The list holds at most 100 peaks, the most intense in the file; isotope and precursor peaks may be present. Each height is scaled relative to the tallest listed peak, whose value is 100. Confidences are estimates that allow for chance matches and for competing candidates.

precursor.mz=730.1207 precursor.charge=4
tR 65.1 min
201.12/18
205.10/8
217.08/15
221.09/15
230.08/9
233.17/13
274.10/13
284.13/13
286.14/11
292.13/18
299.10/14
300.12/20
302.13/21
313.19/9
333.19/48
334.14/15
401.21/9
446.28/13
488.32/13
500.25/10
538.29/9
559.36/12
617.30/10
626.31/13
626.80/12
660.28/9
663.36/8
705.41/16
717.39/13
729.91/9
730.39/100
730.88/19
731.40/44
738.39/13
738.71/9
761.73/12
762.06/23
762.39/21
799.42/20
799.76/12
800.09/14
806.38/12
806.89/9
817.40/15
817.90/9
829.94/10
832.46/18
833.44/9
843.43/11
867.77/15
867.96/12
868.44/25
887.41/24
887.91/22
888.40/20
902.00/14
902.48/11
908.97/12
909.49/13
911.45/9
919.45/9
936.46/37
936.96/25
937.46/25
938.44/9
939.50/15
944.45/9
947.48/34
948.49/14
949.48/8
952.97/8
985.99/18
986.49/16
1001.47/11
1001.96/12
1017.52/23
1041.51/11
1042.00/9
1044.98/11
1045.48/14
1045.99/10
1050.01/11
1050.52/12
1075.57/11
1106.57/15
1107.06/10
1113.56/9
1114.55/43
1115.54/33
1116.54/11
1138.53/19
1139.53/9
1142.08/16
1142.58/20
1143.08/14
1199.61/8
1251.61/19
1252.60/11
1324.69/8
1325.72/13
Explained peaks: y(2) = 333.19, y(3) = 446.28, y(4) = 559.36, y(7) = 832.46, y(9) = 1075.57, y(9)^2 = 538.29, y(16)^2 = 936.46, y(18)^2 = 1050.01, y(19)^2 = 1106.57, y(20)^2 = 1142.08, y(20)^3 = 761.73, y(21)^3 = 799.42, b(9) = 947.48, b(18)^2 = 985.99, y(18)-NH3^2 = 1041.51, b(3)-H2O = 300.12, b(6)-H2O = 617.30, SEG internal = 274.10, ALQ internal = 313.19, EGF internal = 334.14, y(20)^3+i = 762.06, y(20)^3+2i = 762.39, y(21)^3+i = 799.76, y(21)^3+2i = 800.09, y(16)^2+i = 936.96, y(16)^2+2i = 937.46, b(9)+i = 948.49, b(18)^2+i = 986.49, y(20)^2+i = 1142.58, y(20)^2+2i = 1143.08
Likeliest peptide: TSEGFIALQVHSISDEQKDGTDIIWK
Posterior probability: 0.99
PTMs: none | Molecular formula: C129H201N33O44 | Monoisotopic mass: 2916.4505 Da | Mass error: +1.1 ppm | Explained intensity: 34% | Bonds covered: 12 of 25 | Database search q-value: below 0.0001 | Residues whose order the peaks leave open: T1-F5, H11-Q17, G20-D22, W25-K26

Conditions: The biological material was derived from Maribacter sp. MAR_2009_72. Recorded for this sample: strain: MAR_2009_72 (DSM 29384); material: cells; medium: HaHa_100V with 0.3 g/L casamino acids; treatment: galactose; dose: 2 g/L; time: harvest at OD600 0.25. Protease: trypsin. Acquired on Q Exactive HF with HCD.